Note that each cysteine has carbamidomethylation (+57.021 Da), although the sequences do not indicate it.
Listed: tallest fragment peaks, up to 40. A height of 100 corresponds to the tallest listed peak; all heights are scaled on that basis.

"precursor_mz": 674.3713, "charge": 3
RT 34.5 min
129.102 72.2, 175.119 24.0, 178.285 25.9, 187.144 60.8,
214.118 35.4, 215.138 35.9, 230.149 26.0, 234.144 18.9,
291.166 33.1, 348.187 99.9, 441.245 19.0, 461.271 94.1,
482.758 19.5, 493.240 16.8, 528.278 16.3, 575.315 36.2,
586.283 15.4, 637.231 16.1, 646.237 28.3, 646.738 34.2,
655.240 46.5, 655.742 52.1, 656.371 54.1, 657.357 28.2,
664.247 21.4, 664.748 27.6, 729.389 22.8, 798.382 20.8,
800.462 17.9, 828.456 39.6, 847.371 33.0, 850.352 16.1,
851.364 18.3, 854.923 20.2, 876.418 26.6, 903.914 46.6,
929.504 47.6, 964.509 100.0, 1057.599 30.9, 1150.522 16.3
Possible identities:
1. RLSTPSSVTKPANSVFTTK, uncertain
Precursor neutral mass: 2020.092 Da
Marked peaks:
y1-H2O: 129.10
y2-H2O: 230.15
b4-NH3: 441.25
y9 2+: 482.76
b7: 729.39
a8: 800.46
b8: 828.46
b9: 929.50
y9: 964.51
b10: 1057.60

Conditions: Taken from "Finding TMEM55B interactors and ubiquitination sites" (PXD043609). Species: Homo sapiens. The sample: strain: U2OS; material: cells; genotype: overexpression of TMEM55B-GFP; extract: GFP immunoprecipitation, gel bands. Protein cleavage by trypsin. MS/MS on Orbitrap Fusion Lumos, fragmentation by HCD.